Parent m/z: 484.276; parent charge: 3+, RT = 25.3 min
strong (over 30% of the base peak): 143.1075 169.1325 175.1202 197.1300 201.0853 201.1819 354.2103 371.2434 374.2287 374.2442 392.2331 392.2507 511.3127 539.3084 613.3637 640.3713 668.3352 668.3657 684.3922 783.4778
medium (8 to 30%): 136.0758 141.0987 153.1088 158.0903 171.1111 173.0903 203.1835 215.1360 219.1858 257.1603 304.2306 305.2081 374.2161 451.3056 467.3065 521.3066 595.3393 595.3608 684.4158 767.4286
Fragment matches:
175.12: y1 +R
371.24: y3 +PV
613.36: y5 +EL
684.39: y6 +A
783.48: y7 +V
392.23: y7++
392.25: b1 +[iTRAQ8plex]-S
539.31: b2 +F
668.37: b3 +E
767.43: b4 +V
158.09: y1-NH3
257.16: y2-NH3
354.21: y3-NH3
467.31: y4-NH3
595.36: y5-H2O
521.31: b2-H2O
511.31: a2
640.37: a3
197.13: int PV
Proposed peptide: [iTRAQ8plex]-SFEVAELPVR (99%)
Mods: an iTRAQ 8-plex tag on the N-terminus | Explained intensity: 58% | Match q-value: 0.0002

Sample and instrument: Taxonomy: Arachis hypogaea. Sample conditions: run type: fraction series; material: shell; extract: high-pH reversed-phase peptide fraction; itraq channels: mixed treatment conditions. Proteins were cut into peptides with trypsin. MS/MS acquired on TripleTOF 5600.